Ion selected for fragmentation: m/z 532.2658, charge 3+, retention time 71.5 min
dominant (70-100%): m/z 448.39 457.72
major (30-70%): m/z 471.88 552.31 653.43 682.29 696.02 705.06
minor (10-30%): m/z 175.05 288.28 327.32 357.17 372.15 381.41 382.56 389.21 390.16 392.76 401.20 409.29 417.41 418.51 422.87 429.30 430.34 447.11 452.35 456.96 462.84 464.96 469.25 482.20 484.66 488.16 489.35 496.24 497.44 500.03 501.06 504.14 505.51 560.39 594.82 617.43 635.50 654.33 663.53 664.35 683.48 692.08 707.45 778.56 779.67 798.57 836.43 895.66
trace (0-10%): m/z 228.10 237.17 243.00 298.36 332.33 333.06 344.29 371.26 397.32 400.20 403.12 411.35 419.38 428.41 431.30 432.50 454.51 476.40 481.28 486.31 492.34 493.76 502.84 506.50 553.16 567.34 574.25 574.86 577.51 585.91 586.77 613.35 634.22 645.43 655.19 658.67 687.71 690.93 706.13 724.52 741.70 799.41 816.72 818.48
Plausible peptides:
1) DATGHLSPYTYTLR, 99%
Modified residues: none
Formula: C71H107N19O23
Theoretical neutral mass: 1593.7787 Da
Share of listed intensity explained: 40%
Cleavages seen: 9 of 13
Order not fixed by the main ion series: D1-A2, T3-H5, P8-Y9
Assigned peaks: y1+ = 175.05, y2+ = 288.28, y3+ = 389.21, y4+ = 552.31, y5+ = 653.43, y7++ = 457.72, y8++ = 501.06, y12++ = 705.06, b5+ = 482.20, b6++ = 298.36, b7+ = 682.29, b9++ = 471.88, y7-H2O++ = 448.39, y12-H2O++ = 696.02, y4+ M+1 = 553.16, y5+ M+1 = 654.33, b7+ M+1 = 683.48

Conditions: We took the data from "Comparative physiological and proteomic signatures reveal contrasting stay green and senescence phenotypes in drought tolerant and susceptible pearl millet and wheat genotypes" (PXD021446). The study covers Triticum aestivum and [Pennisetum] glaucum subsp. monodii. Sample details: extract: total protein, SDS-PAGE pre-fractionated, in-gel tryptic digest. The proteins were cleaved with trypsin. Acquisition details: instrument LTQ Orbitrap Elite, fragmentation CID. Fragments were measured at unit resolution, so match them within 0.5 m/z.